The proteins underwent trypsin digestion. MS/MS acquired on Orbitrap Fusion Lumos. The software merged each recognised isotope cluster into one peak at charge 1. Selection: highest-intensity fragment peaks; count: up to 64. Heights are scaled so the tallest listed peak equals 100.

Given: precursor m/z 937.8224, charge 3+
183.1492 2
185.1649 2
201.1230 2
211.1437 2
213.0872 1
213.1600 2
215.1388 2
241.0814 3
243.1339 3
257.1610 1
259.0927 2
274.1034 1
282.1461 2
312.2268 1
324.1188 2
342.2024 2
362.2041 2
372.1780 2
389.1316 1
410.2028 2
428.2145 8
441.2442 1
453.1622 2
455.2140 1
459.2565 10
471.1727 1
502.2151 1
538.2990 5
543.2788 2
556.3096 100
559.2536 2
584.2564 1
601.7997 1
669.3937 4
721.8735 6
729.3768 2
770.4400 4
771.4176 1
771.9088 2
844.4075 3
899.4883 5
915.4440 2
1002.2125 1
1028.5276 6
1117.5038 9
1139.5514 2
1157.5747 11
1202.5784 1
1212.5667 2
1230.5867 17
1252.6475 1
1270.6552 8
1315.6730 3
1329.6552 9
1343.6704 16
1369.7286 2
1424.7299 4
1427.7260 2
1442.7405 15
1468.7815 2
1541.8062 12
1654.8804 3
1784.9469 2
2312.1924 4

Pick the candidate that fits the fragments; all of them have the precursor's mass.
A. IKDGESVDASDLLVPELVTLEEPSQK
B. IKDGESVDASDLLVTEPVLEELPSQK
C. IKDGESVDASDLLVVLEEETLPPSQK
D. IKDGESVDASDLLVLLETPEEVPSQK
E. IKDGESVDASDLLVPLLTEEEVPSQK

IKDGESVDASDLLVVLEEETLPPSQK, candidate C. Matched ions (b and y): 14 for A, 14 for B, 23 for C, 15 for D and 14 for E.

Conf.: almost certain, 99%
Peaks accounted for:
183.1492 → int(LP-CO)
185.1649 → int(LV-CO)
211.1437 → int(LP)
213.1600 → int(LV)
215.1388 → int(TL)
241.0814 → int(EE-H2O)
243.1339 → int(LE)
257.1610 → y(2)-H2O
259.0927 → int(EE)
274.1034 → int(GES)
282.1461 → int(PPS)
312.2268 → int(LVV)
342.2024 → int(DLL)
362.2041 → y(3)
372.1780 → int(LEE)
389.1316 → int(DGES)
410.2028 → int(PPSQ)
441.2442 → y(4)-H2O
459.2565 → y(4)
538.2990 → y(5)-H2O
543.2788 → b(5)
556.3096 → y(5)
559.2536 → b(11)++
669.3937 → y(6)
721.8735 → b(14)++
729.3768 → b(7)
770.4400 → y(7)
844.4075 → b(8)
899.4883 → y(8)
915.4440 → b(9)
1028.5276 → y(9)
1117.5038 → b(11)
1139.5514 → y(10)-H2O
1157.5747 → y(10)
1212.5667 → b(12)-H2O
1230.5867 → b(12)
1252.6475 → y(11)-H2O
1270.6552 → y(11)
1315.6730 → a(13)
1343.6704 → b(13)
1369.7286 → y(12)
1424.7299 → b(14)-H2O
1442.7405 → b(14)
1468.7815 → y(13)
1541.8062 → b(15)
1654.8804 → b(16)